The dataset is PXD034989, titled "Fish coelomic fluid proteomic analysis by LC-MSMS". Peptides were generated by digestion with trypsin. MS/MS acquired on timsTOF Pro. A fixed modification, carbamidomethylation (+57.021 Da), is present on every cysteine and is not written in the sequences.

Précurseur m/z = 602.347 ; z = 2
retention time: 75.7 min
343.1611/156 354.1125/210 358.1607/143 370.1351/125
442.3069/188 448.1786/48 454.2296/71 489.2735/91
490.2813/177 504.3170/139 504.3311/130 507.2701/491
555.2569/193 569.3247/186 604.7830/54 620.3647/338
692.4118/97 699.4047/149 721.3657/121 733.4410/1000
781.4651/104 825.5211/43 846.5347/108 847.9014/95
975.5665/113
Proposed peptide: DLELLISTATK
How sure: 99%
Close rivals: none in contention
Mods: none
Chemical formula: C53H94N12O19
Bond coverage: 5 of 10
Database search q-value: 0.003
Neutral mass: 1202.679 Da
Labelled peaks: {"358.16": "b3", "489.27": "y5-H2O", "507.27": "y5", "620.36": "y6", "733.44": "y7", "846.53": "y8", "975.57": "y9"}